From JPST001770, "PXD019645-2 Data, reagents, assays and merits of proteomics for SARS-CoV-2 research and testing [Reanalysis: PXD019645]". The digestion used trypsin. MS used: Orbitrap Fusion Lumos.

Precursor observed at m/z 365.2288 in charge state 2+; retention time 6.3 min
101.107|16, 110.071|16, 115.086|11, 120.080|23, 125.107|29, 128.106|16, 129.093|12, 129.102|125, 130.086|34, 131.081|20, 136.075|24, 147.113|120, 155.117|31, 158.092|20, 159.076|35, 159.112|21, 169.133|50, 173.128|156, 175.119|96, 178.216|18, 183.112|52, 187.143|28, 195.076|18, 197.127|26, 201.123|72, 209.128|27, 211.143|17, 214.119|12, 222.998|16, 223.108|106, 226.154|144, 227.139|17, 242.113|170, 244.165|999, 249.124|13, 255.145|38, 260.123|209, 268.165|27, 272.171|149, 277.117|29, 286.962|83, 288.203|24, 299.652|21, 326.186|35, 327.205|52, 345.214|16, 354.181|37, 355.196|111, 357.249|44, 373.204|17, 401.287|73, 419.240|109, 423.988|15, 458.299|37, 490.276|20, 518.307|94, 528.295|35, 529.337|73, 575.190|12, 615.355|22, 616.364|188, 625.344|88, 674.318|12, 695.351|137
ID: ISATIPK
Assignment confidence: fairly high, 85%
Competing matches: LSATIPK - very low, 10%
I/L variants: identical fragment masses.
Modifications: none | Formula: C33H60N8O10 | Calculated monoisotopic mass: 728.4432 Da | Precursor error: -0.3 ppm | Intensity explained: 61% | Bonds covered: 6 of 6 | Measured neutral mass: 728.443 Da
Peak annotations, assuming the first:
244.17  y2
260.12  int SAT
616.36  y6
242.11  int SAT-H2O
173.13  a2
226.15  y2-H2O
129.10  y1-H2O
147.11  y1
355.20  b4-H2O
529.34  y5
201.12  b2
183.11  b2-H2O
357.25  y3
458.30  y4
159.08  int SA
130.09  y1-NH3
131.08  int SA-CO
227.14  y2-NH3
211.14  int IP
373.20  b4
345.21  a4
101.11  imm(K)